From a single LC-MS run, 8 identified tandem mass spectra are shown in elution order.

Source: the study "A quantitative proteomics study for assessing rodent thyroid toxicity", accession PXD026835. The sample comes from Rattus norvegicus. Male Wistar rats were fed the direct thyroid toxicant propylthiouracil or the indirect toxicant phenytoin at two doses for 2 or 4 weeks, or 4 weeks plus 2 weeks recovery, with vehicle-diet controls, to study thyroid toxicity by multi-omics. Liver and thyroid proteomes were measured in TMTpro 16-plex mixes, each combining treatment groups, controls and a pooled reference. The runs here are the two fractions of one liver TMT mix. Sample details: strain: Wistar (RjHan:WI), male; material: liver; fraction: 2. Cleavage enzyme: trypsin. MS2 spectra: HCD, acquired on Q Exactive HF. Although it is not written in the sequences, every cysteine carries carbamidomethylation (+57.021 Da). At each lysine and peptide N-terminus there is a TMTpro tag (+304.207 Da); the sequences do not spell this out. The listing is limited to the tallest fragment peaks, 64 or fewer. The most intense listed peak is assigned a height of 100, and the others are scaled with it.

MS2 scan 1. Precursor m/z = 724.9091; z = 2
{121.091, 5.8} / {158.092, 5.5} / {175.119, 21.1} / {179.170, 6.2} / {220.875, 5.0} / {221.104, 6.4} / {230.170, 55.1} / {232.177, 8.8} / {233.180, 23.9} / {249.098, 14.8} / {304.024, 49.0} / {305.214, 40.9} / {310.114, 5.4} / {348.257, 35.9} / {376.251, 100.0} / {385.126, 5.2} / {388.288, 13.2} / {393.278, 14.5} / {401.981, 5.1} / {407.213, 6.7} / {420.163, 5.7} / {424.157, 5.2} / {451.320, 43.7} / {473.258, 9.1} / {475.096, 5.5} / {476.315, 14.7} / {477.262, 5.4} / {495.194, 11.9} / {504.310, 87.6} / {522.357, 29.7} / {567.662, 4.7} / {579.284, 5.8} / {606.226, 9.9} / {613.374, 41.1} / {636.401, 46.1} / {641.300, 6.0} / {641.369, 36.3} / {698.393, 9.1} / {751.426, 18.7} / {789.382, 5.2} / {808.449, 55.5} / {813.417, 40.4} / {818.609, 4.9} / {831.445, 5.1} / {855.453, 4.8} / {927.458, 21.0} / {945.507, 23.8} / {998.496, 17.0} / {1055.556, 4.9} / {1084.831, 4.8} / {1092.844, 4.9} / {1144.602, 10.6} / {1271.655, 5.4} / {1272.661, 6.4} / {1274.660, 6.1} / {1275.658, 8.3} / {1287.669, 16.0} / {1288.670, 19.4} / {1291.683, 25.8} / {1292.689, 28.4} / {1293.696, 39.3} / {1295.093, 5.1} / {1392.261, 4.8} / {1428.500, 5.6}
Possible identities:
  AQHGDNAK (99%)
Modifications: only the fixed ones | Matched intensity: 58% | Observed mass: 1447.804 Da
Marked peaks: 451.32 is y1+ +K, 522.36 is y2+ +A, 636.40 is y3+ +N, 751.43 is y4+ +D, 808.45 is y5+ +G, 945.51 is y6+ +H, 473.26 is y6++, 376.25 is b1+ +A, 504.31 is b2+ +Q, 641.37 is b3+ +H, 698.39 is b4+ +G, 813.42 is b5+ +D, 407.21 is b5++, 927.46 is b6+ +N, 998.50 is b7+ +A, 1055.56 is y7-H2O+, 348.26 is a1+, 476.32 is a2+, 613.37 is a3+, 310.11 is int(HGD), 424.16 is int(HGDN), 305.21 is intact tag

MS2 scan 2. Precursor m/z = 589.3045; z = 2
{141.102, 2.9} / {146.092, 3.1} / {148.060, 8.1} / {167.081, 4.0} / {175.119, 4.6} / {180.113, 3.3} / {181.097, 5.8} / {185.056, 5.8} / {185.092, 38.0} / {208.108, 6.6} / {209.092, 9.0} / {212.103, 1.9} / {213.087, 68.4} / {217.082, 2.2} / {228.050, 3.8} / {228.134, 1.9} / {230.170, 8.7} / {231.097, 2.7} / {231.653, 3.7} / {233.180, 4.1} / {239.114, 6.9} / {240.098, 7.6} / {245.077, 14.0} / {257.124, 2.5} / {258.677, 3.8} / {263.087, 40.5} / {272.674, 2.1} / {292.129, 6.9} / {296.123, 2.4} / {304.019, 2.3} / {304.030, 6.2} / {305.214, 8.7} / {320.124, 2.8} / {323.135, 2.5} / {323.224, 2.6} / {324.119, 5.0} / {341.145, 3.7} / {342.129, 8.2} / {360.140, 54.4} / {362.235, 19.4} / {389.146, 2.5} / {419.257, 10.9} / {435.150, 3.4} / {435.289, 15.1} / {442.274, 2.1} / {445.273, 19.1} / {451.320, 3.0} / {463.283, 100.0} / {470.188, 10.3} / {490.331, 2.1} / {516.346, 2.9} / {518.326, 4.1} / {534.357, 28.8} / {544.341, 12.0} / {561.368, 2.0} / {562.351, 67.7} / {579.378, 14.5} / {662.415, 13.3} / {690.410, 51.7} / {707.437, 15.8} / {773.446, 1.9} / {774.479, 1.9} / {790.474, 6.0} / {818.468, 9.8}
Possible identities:
  GTVQQPDE (99%)
Modifications: only the fixed ones | Matched intensity: 76% | Observed mass: 1176.594 Da
Marked peaks: 148.06 is y1+ +E, 263.09 is y2+ +D, 360.14 is y3+ +P, 362.24 is b1+ +G, 463.28 is b2+ +T, 562.35 is b3+ +V, 690.41 is b4+ +Q, 818.47 is b5+ +Q, 245.08 is y2-H2O+, 342.13 is y3-H2O+, 470.19 is y4-H2O+, 445.27 is b2-H2O+, 544.34 is b3-H2O+, 435.29 is a2+, 534.36 is a3+, 662.42 is a4+, 790.47 is a5+, 185.09 is int(PD-CO), 213.09 is int(PD), 228.13 is int(VQ), 257.12 is int(QQ), 341.15 is int(QPD), 305.21 is intact tag

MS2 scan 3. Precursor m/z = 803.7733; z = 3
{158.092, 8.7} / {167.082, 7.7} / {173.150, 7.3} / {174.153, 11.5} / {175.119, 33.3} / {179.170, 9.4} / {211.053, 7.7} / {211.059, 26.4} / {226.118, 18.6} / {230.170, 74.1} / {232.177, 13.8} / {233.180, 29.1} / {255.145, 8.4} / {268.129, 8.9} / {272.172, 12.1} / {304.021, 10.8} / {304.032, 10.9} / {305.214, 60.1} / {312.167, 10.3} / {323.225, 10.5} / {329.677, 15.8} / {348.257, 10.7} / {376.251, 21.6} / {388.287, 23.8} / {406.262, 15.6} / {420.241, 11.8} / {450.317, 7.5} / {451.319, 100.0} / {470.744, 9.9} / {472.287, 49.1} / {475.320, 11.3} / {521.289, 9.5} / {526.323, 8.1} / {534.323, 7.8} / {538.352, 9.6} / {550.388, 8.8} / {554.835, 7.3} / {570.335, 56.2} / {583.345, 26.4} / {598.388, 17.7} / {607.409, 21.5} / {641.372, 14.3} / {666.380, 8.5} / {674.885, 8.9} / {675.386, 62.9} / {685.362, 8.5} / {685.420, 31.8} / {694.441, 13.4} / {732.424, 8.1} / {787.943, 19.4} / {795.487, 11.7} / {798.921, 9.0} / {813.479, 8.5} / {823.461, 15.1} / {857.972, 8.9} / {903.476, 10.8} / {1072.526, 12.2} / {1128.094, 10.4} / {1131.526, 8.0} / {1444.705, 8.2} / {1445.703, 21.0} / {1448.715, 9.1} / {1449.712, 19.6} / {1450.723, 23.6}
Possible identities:
  TQKEENEEQSFK (99%)
Modifications: only the fixed ones | Matched intensity: 21% | Observed mass: 2408.298 Da
Marked peaks: 451.32 is y1+ +K, 598.39 is y2+ +F, 685.42 is y3+ +S, 813.48 is y4+ +Q, 406.26 is b1+ +T, 534.32 is b2+ +Q, 798.92 is b8++, 305.21 is intact tag

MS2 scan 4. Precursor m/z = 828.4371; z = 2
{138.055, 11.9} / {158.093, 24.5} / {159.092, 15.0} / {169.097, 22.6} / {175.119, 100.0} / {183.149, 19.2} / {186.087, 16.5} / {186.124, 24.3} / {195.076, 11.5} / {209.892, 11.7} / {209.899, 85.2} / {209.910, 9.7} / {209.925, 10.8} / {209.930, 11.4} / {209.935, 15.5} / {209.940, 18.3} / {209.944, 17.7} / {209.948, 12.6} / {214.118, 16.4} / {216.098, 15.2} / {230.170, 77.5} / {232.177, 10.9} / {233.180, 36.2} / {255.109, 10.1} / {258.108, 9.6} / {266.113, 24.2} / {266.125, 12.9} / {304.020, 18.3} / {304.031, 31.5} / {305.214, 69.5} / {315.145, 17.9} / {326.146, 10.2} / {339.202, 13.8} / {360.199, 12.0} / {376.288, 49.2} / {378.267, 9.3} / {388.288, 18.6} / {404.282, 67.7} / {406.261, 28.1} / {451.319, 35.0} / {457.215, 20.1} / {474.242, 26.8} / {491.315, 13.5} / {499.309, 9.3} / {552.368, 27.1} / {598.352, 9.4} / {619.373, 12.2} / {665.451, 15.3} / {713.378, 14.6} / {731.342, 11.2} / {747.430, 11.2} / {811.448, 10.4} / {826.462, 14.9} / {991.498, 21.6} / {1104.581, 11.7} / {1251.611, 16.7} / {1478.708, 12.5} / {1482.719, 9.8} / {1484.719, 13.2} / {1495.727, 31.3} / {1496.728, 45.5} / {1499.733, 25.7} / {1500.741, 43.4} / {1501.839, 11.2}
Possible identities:
  TGYSLVQENGQR (99%)
Modifications: only the fixed ones | Matched intensity: 23% | Observed mass: 1654.860 Da
Marked peaks: 175.12 is y1+ +R, 360.20 is y3+ +GQ, 474.24 is y4+ +N, 731.34 is y6+ +QE, 406.26 is b1+ +T, 713.38 is b4+ +GYS, 826.46 is b5+ +L, 158.09 is y1-NH3+, 457.22 is y4-NH3+, 378.27 is a1+, 598.35 is a3+, 305.21 is intact tag
Apparently also in the isolation window: VSQQEDITK (2+, m/z 828.48): 451.32 is y1+, 491.32 is b2+, 552.37 is y2+, 619.37 is b3+, 665.45 is y3+, 747.43 is b4+, 991.50 is b6+, 1104.58 is b7+

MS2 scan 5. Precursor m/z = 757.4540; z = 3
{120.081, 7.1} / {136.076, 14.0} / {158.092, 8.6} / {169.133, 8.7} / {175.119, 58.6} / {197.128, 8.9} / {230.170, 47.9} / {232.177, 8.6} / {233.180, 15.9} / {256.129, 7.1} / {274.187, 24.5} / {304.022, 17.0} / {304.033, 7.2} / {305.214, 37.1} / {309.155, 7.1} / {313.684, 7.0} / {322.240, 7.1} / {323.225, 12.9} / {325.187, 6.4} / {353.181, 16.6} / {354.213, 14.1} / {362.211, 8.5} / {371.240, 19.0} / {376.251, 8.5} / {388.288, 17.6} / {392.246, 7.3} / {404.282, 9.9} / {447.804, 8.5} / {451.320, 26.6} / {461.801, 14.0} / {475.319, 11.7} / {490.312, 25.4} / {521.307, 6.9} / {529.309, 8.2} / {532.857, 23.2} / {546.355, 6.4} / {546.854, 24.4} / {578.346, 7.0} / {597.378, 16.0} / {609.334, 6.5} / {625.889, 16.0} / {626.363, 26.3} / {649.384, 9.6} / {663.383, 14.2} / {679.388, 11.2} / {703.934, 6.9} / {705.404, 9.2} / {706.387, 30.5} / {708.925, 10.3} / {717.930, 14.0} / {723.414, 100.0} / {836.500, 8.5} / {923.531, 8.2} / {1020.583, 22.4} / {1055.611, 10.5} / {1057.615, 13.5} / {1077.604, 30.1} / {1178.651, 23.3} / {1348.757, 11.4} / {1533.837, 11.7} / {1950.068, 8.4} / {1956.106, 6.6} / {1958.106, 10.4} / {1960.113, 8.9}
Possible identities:
  KGQGLTGPSLPPGTPVR (99%)
Modifications: only the fixed ones | Matched intensity: 62% | Observed mass: 2269.340 Da
Marked peaks: 175.12 is y1+ +R, 274.19 is y2+ +V, 371.24 is y3+ +P, 529.31 is y5+ +GT, 626.36 is y6+ +P, 313.68 is y6++, 723.41 is y7+ +P, 362.21 is y7++, 836.50 is y8+ +L, 923.53 is y9+ +S, 1020.58 is y10+ +P, 1077.60 is y11+ +G, 1178.65 is y12+ +T, 1348.76 is y14+ +GL, 1533.84 is y16+ +GQ, 461.80 is b3++ +KGQ, 490.31 is b4++ +G, 546.85 is b5++ +L, 597.38 is b6++ +T, 625.89 is b7++ +G, 717.93 is b9++ +PS, 158.09 is y1-NH3+, 354.21 is y3-NH3+, 609.33 is y6-NH3+, 705.40 is y7-H2O+, 706.39 is y7-NH3+, 708.93 is b9-H2O++, 169.13 is int(PV-CO), 197.13 is int(PV), 256.13 is int(TGP), 353.18 is int(PPGT), 305.21 is intact tag

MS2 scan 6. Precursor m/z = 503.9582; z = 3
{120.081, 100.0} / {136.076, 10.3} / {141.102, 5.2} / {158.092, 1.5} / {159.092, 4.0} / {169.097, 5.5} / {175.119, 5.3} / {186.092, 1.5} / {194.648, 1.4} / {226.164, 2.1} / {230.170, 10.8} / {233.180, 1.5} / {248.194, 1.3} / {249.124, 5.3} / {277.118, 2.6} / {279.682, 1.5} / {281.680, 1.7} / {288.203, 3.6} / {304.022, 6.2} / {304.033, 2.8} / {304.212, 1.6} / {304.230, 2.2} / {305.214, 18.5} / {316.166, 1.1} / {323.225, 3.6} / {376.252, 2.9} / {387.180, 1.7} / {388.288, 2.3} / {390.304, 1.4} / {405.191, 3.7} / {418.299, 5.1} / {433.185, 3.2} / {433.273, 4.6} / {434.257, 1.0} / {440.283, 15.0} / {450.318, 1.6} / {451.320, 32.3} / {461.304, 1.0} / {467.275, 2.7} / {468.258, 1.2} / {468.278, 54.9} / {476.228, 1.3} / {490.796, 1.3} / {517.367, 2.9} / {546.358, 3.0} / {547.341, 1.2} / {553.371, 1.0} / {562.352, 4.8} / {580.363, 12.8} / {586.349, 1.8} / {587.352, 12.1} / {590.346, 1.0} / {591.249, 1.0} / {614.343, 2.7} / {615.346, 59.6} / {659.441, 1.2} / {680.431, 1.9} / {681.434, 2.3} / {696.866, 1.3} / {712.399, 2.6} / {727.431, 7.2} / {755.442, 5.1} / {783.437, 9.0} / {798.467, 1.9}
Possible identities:
  YFPAFEK (99%)
Modifications: only the fixed ones | Matched intensity: 78% | Observed mass: 1508.853 Da
Marked peaks: 451.32 is y1+ +K, 226.16 is y1++, 580.36 is y2+ +E, 727.43 is y3+ +F, 798.47 is y4+ +A, 468.28 is b1+ +Y, 615.35 is b2+ +F, 712.40 is b3+ +P, 783.44 is b4+ +A, 562.35 is y2-H2O+, 281.68 is y2-H2O++, 440.28 is a1+, 587.35 is a2+, 755.44 is a4+, 141.10 is int(PA-CO), 169.10 is int(PA), 249.12 is int(FE-CO), 277.12 is int(FE), 316.17 is int(FPA), 120.08 is imm. F, 136.08 is imm. Y, 305.21 is intact tag

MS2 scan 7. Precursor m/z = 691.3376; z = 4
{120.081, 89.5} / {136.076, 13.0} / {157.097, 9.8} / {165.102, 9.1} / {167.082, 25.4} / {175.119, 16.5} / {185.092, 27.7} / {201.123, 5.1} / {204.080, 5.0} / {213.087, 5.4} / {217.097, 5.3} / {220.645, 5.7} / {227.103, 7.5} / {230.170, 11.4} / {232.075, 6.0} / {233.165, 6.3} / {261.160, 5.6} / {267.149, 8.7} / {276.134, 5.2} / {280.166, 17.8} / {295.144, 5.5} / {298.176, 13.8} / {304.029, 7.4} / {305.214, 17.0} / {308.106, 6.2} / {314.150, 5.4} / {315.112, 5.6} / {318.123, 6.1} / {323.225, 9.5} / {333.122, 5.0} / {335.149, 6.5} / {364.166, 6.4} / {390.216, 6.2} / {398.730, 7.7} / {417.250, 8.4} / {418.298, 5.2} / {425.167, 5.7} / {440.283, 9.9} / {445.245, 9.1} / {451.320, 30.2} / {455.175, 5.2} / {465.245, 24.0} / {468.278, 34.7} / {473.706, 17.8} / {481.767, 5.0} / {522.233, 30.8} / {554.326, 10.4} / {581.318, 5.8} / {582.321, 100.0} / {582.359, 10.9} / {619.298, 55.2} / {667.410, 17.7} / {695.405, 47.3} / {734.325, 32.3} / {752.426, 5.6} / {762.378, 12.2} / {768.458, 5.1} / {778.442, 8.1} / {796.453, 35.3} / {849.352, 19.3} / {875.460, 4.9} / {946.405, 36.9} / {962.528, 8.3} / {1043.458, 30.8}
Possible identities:
  YNLTPSIFFCATPPDDGNLCR (99%)
Modifications: only the fixed ones | Matched intensity: 81% | Observed mass: 2761.321 Da
Marked peaks: 175.12 is y1+ +R, 335.15 is y2+ +C, 619.30 is y5+ +GNL, 734.33 is y6+ +D, 849.35 is y7+ +D, 946.41 is y8+ +P, 473.71 is y8++, 1043.46 is y9+ +P, 522.23 is y9++, 468.28 is b1+ +Y, 582.32 is b2+ +N, 695.41 is b3+ +L, 796.45 is b4+ +T, 318.12 is y2-NH3+, 778.44 is b4-H2O+, 962.53 is b6-H2O+, 440.28 is a1+, 554.33 is a2+, 667.41 is a3+, 768.46 is a4+, 157.10 is int(PS-CO), 167.08 is int(PS-H2O), 185.09 is int(PS), 201.12 is int(SI), 204.08 is int(CA-CO), 213.09 is int(PD), 232.08 is int(CA), 233.17 is int(IF-CO), 261.16 is int(IF), 267.15 is int(FF-CO), 280.17 is int(PSI-H2O), 295.14 is int(FF), 298.18 is int(PSI), 308.11 is int(FC), 315.11 is int(CAT-H2O), 333.12 is int(CAT), 425.17 is int(PPDD), 445.25 is int(PSIF), 455.18 is int(FFC), 120.08 is imm. F, 136.08 is imm. Y, 305.21 is intact tag

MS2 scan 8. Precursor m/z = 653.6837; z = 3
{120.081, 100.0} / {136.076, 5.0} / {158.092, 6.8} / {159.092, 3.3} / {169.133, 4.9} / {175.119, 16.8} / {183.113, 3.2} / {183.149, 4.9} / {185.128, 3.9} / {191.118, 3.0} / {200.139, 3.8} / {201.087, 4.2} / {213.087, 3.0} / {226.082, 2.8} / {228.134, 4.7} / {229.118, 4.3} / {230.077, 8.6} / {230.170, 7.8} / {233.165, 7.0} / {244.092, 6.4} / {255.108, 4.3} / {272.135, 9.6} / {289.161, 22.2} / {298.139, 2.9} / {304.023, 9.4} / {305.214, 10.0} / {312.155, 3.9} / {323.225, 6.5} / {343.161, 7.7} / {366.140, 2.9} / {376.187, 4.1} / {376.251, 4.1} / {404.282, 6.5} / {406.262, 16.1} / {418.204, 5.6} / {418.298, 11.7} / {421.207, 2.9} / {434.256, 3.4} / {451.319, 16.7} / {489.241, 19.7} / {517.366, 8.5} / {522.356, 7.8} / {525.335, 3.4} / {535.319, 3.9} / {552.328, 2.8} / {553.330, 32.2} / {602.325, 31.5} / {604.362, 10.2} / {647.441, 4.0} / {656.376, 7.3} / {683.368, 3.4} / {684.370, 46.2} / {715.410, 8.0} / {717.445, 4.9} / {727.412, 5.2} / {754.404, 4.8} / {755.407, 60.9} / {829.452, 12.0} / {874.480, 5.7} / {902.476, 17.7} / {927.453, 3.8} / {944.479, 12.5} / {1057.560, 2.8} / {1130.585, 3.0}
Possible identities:
  TFMAFLDNLLAENR (99%)
Modifications: only the fixed ones | Matched intensity: 76% | Observed mass: 1958.029 Da
Marked peaks: 175.12 is y1+ +R, 289.16 is y2+ +N, 418.20 is y3+ +E, 489.24 is y4+ +A, 602.33 is y5+ +L, 715.41 is y6+ +L, 829.45 is y7+ +N, 944.48 is y8+ +D, 1057.56 is y9+ +L, 406.26 is b1+ +T, 553.33 is b2+ +F, 684.37 is b3+ +M, 755.41 is b4+ +A, 902.48 is b5+ +F, 1130.59 is b7+ +LD, 158.09 is y1-NH3+, 272.14 is y2-NH3+, 927.45 is y8-NH3+, 535.32 is b2-H2O+, 525.34 is a2+, 656.38 is a3+, 727.41 is a4+, 874.48 is a5+, 185.13 is int(LA), 200.14 is int(NL-CO), 201.09 is int(AE), 226.08 is int(EN-H2O), 228.13 is int(NL), 229.12 is int(LD), 230.08 is int(DN), 244.09 is int(EN), 343.16 is int(LDN), 376.19 is int(FLD), 120.08 is imm. F, 305.21 is intact tag